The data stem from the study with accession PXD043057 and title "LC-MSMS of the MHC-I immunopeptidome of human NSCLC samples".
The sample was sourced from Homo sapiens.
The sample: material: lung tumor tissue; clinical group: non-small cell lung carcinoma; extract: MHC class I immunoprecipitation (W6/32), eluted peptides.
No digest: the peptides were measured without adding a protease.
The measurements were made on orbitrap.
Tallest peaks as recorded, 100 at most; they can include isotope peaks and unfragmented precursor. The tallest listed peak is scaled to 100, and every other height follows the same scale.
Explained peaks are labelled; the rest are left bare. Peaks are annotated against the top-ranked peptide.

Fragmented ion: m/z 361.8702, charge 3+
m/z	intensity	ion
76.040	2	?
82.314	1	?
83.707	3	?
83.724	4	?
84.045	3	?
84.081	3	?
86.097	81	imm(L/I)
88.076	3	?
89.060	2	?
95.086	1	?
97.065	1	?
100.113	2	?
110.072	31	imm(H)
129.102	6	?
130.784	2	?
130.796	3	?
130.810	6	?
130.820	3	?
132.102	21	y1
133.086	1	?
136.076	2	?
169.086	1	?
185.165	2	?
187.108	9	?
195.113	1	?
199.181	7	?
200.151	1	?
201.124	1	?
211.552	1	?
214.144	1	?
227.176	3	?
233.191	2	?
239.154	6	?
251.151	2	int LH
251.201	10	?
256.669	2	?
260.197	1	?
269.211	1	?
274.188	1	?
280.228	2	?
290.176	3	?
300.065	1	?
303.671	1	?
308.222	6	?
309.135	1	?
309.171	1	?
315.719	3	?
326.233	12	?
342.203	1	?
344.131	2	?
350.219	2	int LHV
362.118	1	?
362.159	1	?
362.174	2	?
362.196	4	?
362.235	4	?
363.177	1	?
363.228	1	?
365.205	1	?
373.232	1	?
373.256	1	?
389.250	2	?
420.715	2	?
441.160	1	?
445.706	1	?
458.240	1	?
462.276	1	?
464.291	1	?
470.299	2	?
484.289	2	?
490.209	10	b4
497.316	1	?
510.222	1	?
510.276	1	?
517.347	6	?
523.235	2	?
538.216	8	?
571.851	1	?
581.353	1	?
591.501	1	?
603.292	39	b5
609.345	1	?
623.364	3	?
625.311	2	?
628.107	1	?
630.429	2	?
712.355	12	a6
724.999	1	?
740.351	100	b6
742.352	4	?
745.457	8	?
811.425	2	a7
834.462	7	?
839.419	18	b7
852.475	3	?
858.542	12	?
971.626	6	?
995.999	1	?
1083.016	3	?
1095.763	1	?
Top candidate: RMSDLHVLL, 98%
PTMs: none
Calculated mass: 1082.5906 Da
Share of listed intensity explained: 57%
Cleavages seen: 5 of 8
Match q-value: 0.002
Protein: Factor VII-activating protease (HABP2, Q14520)
Residues the ladder does not order: R1-D4
Another precursor seems to contribute: ILLDIKTRL, charge 3, m/z 362.24; its peaks: b2 227.176, y3 389.250, y4 517.347, y5 630.429, y6 745.457, y7 858.542, y8 971.626